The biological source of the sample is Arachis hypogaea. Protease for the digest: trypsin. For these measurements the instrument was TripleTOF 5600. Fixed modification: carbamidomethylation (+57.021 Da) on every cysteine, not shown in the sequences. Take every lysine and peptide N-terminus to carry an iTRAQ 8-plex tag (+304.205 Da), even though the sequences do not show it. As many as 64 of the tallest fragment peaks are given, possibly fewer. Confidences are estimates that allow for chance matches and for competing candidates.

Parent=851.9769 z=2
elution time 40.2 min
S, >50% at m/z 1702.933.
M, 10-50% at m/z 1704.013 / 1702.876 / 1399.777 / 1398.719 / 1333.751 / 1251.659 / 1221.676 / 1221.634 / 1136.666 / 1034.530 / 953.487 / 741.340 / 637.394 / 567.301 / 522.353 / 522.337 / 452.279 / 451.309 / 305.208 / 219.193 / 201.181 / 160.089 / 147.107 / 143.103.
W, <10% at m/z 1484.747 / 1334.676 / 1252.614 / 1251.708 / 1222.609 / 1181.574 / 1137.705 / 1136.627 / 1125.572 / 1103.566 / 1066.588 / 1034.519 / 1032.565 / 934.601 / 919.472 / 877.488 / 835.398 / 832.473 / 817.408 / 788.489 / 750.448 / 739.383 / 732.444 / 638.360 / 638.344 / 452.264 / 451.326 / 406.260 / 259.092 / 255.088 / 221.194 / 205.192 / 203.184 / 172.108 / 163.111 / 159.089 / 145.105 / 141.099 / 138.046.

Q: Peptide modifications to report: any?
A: Yes, it has deamidation on N2.

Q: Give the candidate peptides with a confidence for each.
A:
#1 FN[Deamidated]AMALLDAK (confidence 0.99)

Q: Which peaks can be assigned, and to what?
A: 451.326 = y1 | 522.353 = y2 | 637.394 = y3 | 934.601 = y6 | 1136.666 = y8 | 1251.708 = y9 | 452.279 = b1 | 567.301 = b2 | 638.344 = b3 | 1066.588 = b7 | 732.444 = y4-H2O

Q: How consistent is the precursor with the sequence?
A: The error is -11.3 ppm, given a calculated m/z of 851.9865.

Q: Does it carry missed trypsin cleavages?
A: No, none.

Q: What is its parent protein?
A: Ribonuclease (Ahy_A08g041069, A0A445C1J4), residues 174 to 183 (other genes whose proteins hold it: 1).